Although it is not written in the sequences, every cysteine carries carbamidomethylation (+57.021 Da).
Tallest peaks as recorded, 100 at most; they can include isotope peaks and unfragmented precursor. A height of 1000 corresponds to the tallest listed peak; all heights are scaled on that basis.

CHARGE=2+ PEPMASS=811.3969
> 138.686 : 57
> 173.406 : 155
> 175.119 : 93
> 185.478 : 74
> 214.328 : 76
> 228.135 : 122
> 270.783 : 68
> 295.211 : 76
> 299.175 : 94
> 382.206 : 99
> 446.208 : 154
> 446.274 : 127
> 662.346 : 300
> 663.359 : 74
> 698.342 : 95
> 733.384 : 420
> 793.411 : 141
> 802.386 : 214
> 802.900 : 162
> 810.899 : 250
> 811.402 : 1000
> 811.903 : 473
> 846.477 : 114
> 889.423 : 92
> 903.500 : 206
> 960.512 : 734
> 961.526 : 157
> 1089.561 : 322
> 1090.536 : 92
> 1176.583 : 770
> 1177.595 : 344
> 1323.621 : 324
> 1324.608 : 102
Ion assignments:
m/z 175.119: y1
m/z 228.135: b3
m/z 299.175: b4
m/z 446.208: b5
m/z 446.274: y4
m/z 662.346: y6
m/z 733.384: y7
m/z 802.386: precursor-H2O^2+
m/z 802.900: precursor-NH3^2+
m/z 811.402: precursor^2+
m/z 811.903: precursor^2+ M+1
m/z 846.477: y8
m/z 889.423: b10
m/z 903.500: y9
m/z 960.512: y10
m/z 1089.561: y11
m/z 1176.583: y12
m/z 1177.595: y12 M+1
m/z 1323.621: y13
Interpretation: GGIAM(+15.99)SEGGLATDSAIR
Estimated confidence: 0.99
Lower-ranked matches: none close
Modified residues: oxidation on M5
Error: +0.9 ppm
Explained intensity: 80%
Bonds covered: 11 of 16
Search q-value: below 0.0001
Neutral mass: 1620.779 Da
Order not shown by the fragments: G1-I3, T12-D13, S14-I16

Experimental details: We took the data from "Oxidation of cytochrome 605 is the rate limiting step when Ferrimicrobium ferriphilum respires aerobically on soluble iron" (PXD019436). The sample was prepared from Ferrimicrobium acidiphilum DSM 19497. Recorded for this sample: strain: DSM 19497; material: cells. The proteins were cleaved with trypsin. The measurements used Orbitrap Fusion as the mass spectrometer and HCD for fragmentation.